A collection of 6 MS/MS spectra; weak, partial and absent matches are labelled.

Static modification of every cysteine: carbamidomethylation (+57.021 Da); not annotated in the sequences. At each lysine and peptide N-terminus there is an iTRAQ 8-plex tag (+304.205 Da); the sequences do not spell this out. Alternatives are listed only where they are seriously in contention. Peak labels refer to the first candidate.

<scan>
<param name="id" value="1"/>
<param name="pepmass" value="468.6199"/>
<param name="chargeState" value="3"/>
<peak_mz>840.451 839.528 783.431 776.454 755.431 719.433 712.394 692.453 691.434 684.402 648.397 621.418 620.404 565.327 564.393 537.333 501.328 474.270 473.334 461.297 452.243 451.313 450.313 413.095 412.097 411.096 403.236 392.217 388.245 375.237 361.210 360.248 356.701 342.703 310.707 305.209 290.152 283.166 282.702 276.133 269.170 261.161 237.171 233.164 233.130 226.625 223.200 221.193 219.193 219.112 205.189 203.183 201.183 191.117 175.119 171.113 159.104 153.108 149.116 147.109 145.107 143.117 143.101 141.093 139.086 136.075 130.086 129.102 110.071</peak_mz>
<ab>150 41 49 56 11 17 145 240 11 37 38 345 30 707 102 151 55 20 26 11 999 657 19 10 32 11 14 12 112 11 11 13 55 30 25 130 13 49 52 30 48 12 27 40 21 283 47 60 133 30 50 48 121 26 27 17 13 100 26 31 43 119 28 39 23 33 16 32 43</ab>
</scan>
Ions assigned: 452.243 is b1, 565.327 is b2, 451.313 is y1, 621.418 is y3, 692.453 is y4, 537.333 is a2, 840.451 is b5, 712.394 is b3, 305.209 is tag ion, 143.117 is int. GL-CO, 564.393 is y2, 776.454 is b5-CH4SO, 501.328 is b2-CH4SO, 282.702 is y2++, 783.431 is b4, 839.528 is y5, 233.164 is int. IF-CO, 648.397 is b3-CH4SO, 684.402 is a3, 276.133 is int. FAG, 219.112 is int. FA, 191.117 is int. FA-CO, 171.113 is int. GL, 719.433 is b4-CH4SO, 261.161 is int. IF, 755.431 is a4
Suggested sequence: M[+15.9949]IFAGLK
Posterior probability: 99%
Alternative assignments: n/a
Matched intensity: 70%
Cleavages seen: 6 of 6
Neutral mass: 1402.838 Da
Order taken from the database: none

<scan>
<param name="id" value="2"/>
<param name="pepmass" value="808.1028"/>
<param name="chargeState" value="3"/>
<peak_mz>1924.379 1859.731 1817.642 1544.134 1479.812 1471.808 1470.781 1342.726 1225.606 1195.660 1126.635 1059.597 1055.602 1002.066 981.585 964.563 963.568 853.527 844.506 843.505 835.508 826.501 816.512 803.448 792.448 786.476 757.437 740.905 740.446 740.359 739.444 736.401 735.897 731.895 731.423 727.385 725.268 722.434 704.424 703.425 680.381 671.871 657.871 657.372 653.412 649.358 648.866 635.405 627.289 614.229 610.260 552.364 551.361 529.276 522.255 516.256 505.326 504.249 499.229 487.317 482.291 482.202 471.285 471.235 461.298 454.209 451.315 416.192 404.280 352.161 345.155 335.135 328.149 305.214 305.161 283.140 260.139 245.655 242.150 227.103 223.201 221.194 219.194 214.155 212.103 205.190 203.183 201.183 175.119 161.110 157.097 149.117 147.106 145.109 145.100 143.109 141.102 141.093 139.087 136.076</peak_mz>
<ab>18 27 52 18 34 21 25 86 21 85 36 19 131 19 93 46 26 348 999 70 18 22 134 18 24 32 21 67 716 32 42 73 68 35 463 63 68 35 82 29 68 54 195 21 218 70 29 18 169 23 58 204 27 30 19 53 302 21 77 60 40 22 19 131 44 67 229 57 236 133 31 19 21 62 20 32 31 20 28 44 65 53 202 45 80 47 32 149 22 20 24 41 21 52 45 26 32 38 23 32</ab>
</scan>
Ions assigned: 844.506 is b5, 740.446 is y4, 731.423 is b4, 853.527 is y5, 505.326 is b2, 404.280 is b1, 451.315 is y1, 653.412 is y3, 552.364 is y2, 816.512 is a5, 1055.602 is b7, 981.585 is y6, 1342.726 is b10-H3PO4, 1195.660 is b9-H3PO4, 704.424 is a4 isotope, 212.103 is int. PN, 725.268 is int. PNAS[+79.9663]FQ, 305.214 is tag ion, 487.317 is b2-H2O, 964.563 is y6-NH3, 214.155 is int. QI-CO, 227.103 is int. PE, 482.291 is y6-H2O++, 1126.635 is b8, 722.434 is y4-H2O, 1479.812 is y11-H3PO4, 283.140 is int. PNA, 703.425 is a4, 242.150 is int. QI, 963.568 is y6-H2O, 1470.781 is b11-H3PO4, 826.501 is b5-H2O, 328.149 is int. TPE, 1471.808 is b11-H3PO4 isotope, 635.405 is y3-H2O
Suggested sequence: VTPEIPNAS[+79.9663]FQISTTK selected as M+1
Posterior probability: 99%
Alternative assignments: n/a
Matched intensity: 62%
Cleavages seen: 12 of 15
Neutral mass: 2421.287 Da (M+1 peak)
Order taken from the database: P3-E4, P6-N7, S9-F10

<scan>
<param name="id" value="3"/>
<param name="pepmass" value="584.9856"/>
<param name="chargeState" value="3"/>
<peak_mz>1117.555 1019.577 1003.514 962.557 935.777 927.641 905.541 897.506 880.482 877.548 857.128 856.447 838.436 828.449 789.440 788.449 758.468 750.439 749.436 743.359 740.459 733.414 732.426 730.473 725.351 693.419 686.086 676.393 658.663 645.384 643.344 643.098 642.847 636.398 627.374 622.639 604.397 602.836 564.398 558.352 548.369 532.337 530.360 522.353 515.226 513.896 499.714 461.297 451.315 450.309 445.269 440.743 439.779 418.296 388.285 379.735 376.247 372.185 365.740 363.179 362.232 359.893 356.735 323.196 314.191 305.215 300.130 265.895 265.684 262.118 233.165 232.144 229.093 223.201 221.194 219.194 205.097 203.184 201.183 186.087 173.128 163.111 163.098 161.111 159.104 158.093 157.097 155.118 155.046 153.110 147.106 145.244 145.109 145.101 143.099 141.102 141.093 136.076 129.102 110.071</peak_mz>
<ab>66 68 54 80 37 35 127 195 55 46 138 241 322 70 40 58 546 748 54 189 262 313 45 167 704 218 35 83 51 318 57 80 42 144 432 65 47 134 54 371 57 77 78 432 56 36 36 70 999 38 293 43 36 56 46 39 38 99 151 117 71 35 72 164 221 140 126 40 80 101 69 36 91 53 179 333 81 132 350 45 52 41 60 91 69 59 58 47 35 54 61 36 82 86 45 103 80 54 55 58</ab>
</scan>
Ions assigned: 451.315 is y1, 750.439 is y5, 725.351 is b4-H2O, 758.468 is b5-H3PO4, 522.353 is y2, 558.352 is b3-H3PO4, 838.436 is b5-H2O, 645.384 is b4-H3PO4, 733.414 is y5-NH3, 445.269 is b2-H3PO4, 856.447 is b5, 693.419 is y4, 897.506 is y6, 743.359 is b4, 636.398 is y3, 305.215 is tag ion, 905.541 is b6-H3PO4, 300.130 is int. GGNA, 262.118 is int. FGG, 229.093 is int. GGN, 676.393 is y4-NH3, 205.097 is int. FG, 962.557 is b7-H3PO4, 362.232 is b1, 828.449 is a5, 1019.577 is b8-H3PO4, 1117.555 is b8, 158.093 is int. NA-CO, 880.482 is y6-NH3, 1003.514 is b6, 186.087 is int. NA, 440.743 is y6-NH3++
Suggested sequence: GT[+79.9663]ISLFGGNAK
Posterior probability: 99%
Alternative assignments: n/a
Matched intensity: 56%
Cleavages seen: 8 of 10
Neutral mass: 1751.935 Da
Order taken from the database: T2-S4

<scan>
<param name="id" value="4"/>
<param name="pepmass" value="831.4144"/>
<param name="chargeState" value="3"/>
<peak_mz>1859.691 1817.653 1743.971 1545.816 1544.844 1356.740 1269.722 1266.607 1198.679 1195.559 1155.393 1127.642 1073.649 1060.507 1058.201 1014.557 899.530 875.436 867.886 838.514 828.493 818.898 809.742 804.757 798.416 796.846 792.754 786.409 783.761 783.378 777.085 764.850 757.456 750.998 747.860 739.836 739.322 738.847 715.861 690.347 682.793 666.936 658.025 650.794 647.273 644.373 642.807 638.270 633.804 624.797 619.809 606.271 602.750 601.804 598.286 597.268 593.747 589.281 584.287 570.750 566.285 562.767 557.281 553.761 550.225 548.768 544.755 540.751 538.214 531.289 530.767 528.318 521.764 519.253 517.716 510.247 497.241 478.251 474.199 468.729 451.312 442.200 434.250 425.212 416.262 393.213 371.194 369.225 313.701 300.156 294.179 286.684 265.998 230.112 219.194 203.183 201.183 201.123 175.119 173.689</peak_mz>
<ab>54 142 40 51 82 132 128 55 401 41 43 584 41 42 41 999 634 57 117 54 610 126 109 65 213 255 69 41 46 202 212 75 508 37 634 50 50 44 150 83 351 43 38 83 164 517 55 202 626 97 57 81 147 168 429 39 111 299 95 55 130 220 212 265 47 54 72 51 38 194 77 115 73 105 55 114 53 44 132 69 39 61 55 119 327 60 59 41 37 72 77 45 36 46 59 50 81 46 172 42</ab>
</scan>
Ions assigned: 1014.557 is y9, 747.860 is b12-H3PO4++, 899.530 is y8, 633.804 is b10-H3PO4++, 828.493 is y7, 1127.642 is y10, 644.373 is y5, 757.456 is y6, 598.286 is b9-H3PO4++, 1198.679 is y11, 682.793 is b10++, 416.262 is y3, 796.846 is b12++, 562.767 is b8-H3PO4++, 798.416 is prec-H3PO4+++, 783.378 is b13-H3PO4++, 638.270 is b9-H2O++, 531.289 is y4, 175.119 is y1, 647.273 is b9++, 602.750 is b8-H2O++, 474.199 is b5++, 1356.740 is y13, 1269.722 is y12, 818.898 is b14-H3PO4++, 425.212 is b5-H3PO4++, 867.886 is b14++, 809.742 is prec-CH4SO+++, 519.253 is b7-H3PO4++, 690.347 is b11-H3PO4++, 294.179 is b3-H3PO4++, 300.156 is int. ALD, 468.729 is b6-H3PO4++, 371.194 is int. AALD, 875.436 is b15-H3PO4++, 1266.607 is b10-H3PO4, 517.716 is b6++, 230.112 is int. SAA, 1195.559 is b9-H3PO4
Suggested sequence: RGS[+79.9663]M[+15.9949]DSTSAALDAAILDLQR selected as M+1
Posterior probability: 99%
Alternative assignments: n/a
Matched intensity: 68%
Cleavages seen: 14 of 19
Neutral mass: 2491.221 Da (M+1 peak)
Order taken from the database: R1-D5, L18-Q19

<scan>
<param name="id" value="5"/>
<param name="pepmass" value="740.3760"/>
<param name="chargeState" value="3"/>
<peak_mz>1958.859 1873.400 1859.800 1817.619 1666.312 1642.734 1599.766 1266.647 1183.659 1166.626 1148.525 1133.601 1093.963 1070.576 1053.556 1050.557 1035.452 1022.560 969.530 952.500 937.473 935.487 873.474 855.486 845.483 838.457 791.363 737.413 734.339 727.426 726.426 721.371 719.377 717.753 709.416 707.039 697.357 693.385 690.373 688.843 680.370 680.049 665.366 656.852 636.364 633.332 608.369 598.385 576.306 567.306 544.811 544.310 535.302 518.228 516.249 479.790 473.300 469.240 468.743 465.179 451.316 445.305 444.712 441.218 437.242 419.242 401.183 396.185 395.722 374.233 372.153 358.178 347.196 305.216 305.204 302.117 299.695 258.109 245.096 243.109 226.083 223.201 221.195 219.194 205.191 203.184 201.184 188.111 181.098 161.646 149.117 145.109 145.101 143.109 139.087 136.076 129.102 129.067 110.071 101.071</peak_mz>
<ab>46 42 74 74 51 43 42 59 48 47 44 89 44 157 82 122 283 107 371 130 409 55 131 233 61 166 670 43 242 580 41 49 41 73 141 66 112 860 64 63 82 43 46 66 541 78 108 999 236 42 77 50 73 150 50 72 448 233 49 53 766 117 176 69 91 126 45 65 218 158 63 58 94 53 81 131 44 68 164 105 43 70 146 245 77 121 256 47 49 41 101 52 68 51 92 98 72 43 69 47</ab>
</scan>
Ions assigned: none
Suggested sequence: unknown
Neutral mass: 2218.106 Da

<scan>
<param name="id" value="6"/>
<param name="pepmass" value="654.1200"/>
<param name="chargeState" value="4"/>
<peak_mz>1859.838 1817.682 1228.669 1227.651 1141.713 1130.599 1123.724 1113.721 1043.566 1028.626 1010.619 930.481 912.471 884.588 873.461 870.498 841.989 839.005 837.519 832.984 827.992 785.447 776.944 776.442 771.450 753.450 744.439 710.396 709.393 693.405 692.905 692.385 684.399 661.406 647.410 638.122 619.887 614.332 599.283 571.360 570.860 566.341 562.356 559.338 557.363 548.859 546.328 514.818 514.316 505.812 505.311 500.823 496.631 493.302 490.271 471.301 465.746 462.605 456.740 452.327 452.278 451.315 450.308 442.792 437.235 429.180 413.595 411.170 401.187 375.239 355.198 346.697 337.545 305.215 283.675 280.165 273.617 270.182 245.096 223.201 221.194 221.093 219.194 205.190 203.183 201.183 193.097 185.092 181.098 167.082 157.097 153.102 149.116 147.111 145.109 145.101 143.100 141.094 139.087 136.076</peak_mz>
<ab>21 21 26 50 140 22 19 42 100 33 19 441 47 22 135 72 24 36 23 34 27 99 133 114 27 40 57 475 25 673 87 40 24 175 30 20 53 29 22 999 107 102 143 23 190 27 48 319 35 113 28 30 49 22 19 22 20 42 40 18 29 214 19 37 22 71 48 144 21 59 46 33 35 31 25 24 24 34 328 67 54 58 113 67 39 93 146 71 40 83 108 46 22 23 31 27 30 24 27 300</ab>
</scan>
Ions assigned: 571.360 is b5++, 693.405 is b7++, 710.396 is y4, 930.481 is y6, 245.096 is int. PM[+15.9949], 514.818 is b4++, 136.076 is immonium Y, 451.315 is y1, 193.097 is int. GY-CO, 562.356 is b5-H2O++, 1141.713 is b5, 873.461 is y5, 776.944 is b9-NH3++, 776.442 is b9-H2O++, 505.812 is b4-H2O++, 157.097 is int. PS-CO, 566.341 is y2, 1043.566 is y7, 785.447 is b9++, 167.082 is int. PS-H2O, 870.498 is b11++, 429.180 is int. PM[+15.9949]PS, 185.092 is int. PS, 221.093 is int. GY, 619.887 is b6++, 1227.651 is y9, 912.471 is y6-H2O, 355.198 is int. GSIP, 1113.721 is a5, 456.740 is y6-H2O++, 692.385 is y4-H2O, 442.792 is b2++, 832.984 is b10-H2O++, 1028.626 is b4, 346.697 is y4-H2O++, 305.215 is tag ion, 614.332 is y9++, 452.278 is b1, 1228.669 is y9 isotope, 283.675 is y2++, 684.399 is b7-H2O++, 841.989 is b10++, 437.235 is y5++, 599.283 is int. PM[+15.9949]PSIG, 884.588 is b2, 471.301 is b3++, 1130.599 is y8, 465.746 is y6++, 1010.619 is b4-H2O
Suggested sequence: FKGSIPM[+15.9949]PSIGYGSDK selected as M+1
Posterior probability: 98%
Alternative assignments: n/a
Matched intensity: 73%
Cleavages seen: 14 of 15
Neutral mass: 2612.451 Da (M+1 peak)
Order taken from the database: G13-S14

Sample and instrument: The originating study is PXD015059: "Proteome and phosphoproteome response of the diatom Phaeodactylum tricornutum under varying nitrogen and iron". Sample: Phaeodactylum tricornutum. Measurements were performed with LTQ Orbitrap Velos as the instrument.